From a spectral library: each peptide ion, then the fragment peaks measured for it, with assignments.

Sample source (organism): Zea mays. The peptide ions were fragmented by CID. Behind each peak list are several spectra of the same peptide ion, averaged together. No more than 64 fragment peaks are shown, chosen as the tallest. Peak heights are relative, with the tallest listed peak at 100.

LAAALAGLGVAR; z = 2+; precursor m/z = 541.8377
214.117 / 6.9% = int. AAA
246.149 / 3.1% = y2
257.164 / 3.0%
299.201 / 3.0%
370.244 / 3.1%
384.211 / 3.4%
385.209 / 3.1% = y4-NH3
402.239 / 12.3% = y4
412.285 / 2.3% = a5
440.276 / 4.5% = b5
441.242 / 3.0%
455.255 / 2.7%
512.317 / 1.6%
515.318 / 6.4% = y5
516.329 / 6.3%
565.342 / 3.8%
572.345 / 72.6% = y6
573.388 / 3.0%
601.357 / 3.2%
643.380 / 100.0% = y7
756.463 / 53.2% = y8
758.463 / 6.3%
785.483 / 2.1%
827.500 / 52.0% = y9
829.514 / 6.3%
898.535 / 59.0% = y10
969.575 / 22.6% = y11
971.565 / 3.5%
Est. probability: 99%

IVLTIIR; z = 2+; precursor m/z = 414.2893
185.162 / 1.3% = a2
213.156 / 2.2% = b2
271.172 / 4.4% = y2-NH3
288.198 / 1.8% = y2
296.192 / 1.4%
310.208 / 3.4%
384.256 / 2.6% = y3-NH3
401.281 / 6.4% = y3
409.275 / 1.3% = b4-H2O
458.304 / 1.4%
484.317 / 1.4% = y4-H2O
485.300 / 2.0% = y4-NH3
502.328 / 30.8% = y4
571.382 / 2.9%
597.399 / 5.8% = y5-H2O
598.389 / 3.9% = y5-NH3
615.410 / 100.0% = y5
670.455 / 1.1%
696.467 / 2.5% = y6-H2O
714.477 / 35.4% = y6
Est. probability: 99%

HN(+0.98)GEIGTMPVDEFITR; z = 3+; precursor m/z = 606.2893
439.150 / 12.7% = b4
488.749 / 28.7% = y8^2+
489.246 / 31.2% = y8^2+ 13C
524.234 / 5.4% = a5
536.305 / 13.1% = y4
552.234 / 4.9% = b5
554.263 / 19.1% = y9^2+
560.260 / 3.4%
600.606 / 8.3% = prec-NH3^3+
609.256 / 19.2% = b6
664.291 / 4.2%
665.349 / 27.1% = y5
682.295 / 6.0% = a7
692.289 / 42.3% = b7-H2O
695.174 / 5.0%
710.298 / 70.2% = b7
740.431 / 10.8%
765.337 / 6.4%
780.375 / 46.8% = y6
805.323 / 4.7%
813.346 / 23.8% = b15-NH3^2+
823.326 / 15.5% = b8-H2O
841.335 / 58.9% = b8
879.435 / 14.1% = y7
880.451 / 6.3% = y7 13C
881.442 / 7.4%
908.480 / 5.7%
976.496 / 100.0% = y8
979.498 / 8.3%
1037.449 / 5.0% = b10
1107.539 / 3.6% = y9
1108.528 / 7.0%
Est. probability: 99%

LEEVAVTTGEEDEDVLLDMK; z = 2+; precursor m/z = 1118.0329
372.170 / 22.9% = b3
393.174 / 25.7% = y3
471.238 / 27.8% = b4
506.257 / 21.1% = y4
514.279 / 15.8% = a5
528.258 / 13.7%
542.274 / 71.0% = b5
613.346 / 18.1% = a6
619.339 / 30.9% = y5
641.341 / 100.0% = b6
643.335 / 18.0%
724.378 / 14.0% = b7-H2O
742.387 / 34.4% = b7
825.424 / 31.9% = b8-H2O
843.435 / 22.0% = b8
1029.496 / 10.8% = b10
1077.502 / 11.7% = y9
1109.019 / 13.7% = prec-H2O^2+
1121.008 / 32.1%
1392.599 / 15.4% = y12
1493.654 / 9.7% = y13
1594.699 / 11.9% = y14
Est. probability: 99%

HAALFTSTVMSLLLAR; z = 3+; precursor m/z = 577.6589
359.233 / 12.0% = y3
365.222 / 5.0% = a4
393.217 / 25.4% = b4
397.195 / 11.3%
406.202 / 7.4% = b8-H2O^2+
432.733 / 7.9%
472.316 / 33.4% = y4
512.289 / 8.3% = a5
540.284 / 36.1% = b5
585.398 / 31.6% = y5
613.337 / 3.3% = a6
623.319 / 17.5% = b6-H2O
641.330 / 17.3% = b6
655.412 / 5.1%
672.430 / 100.0% = y6
692.341 / 10.9%
710.350 / 29.4% = b7-H2O
728.363 / 11.5% = b7
767.372 / 3.5%
785.382 / 5.9%
785.456 / 6.7% = y7-H2O
793.389 / 17.6%
803.469 / 99.8% = y7
811.397 / 44.9% = b8-H2O
829.407 / 22.5% = b8
902.534 / 26.5% = y8
910.467 / 11.7% = b9-H2O
928.476 / 13.5% = b9
930.485 / 3.9%
1003.581 / 7.5% = y9
1054.588 / 2.8%
1090.611 / 5.5% = y10
1128.539 / 5.4% = b11-H2O
Est. probability: 99%

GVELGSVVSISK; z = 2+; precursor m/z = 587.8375
234.136 / 3.2% = y2
286.134 / 16.6% = b3
288.140 / 4.9%
342.195 / 3.8% = int. VEL
347.222 / 8.3% = y3
356.186 / 3.5%
408.210 / 5.0%
409.219 / 2.5%
410.231 / 3.4%
411.251 / 3.4%
428.244 / 3.3%
434.254 / 27.0% = y4
468.241 / 5.5%
468.272 / 2.3%
508.272 / 3.1%
521.300 / 3.1%
525.256 / 4.0% = b6-H2O
525.294 / 6.8%
533.317 / 19.3% = y5
535.328 / 4.2%
539.323 / 10.1%
543.274 / 2.6% = b6
577.253 / 1.6%
632.385 / 10.8% = y6
636.324 / 2.8%
669.356 / 2.5%
706.392 / 3.4%
719.413 / 20.9% = y7
758.423 / 6.4% = y8-H2O
776.439 / 100.0% = y8
813.403 / 3.1%
816.461 / 2.8%
848.449 / 2.7%
871.503 / 5.1% = y9-H2O
889.523 / 45.9% = y9
961.525 / 1.6%
1000.554 / 4.5% = y10-H2O
1018.566 / 34.3% = y10
Est. probability: 99%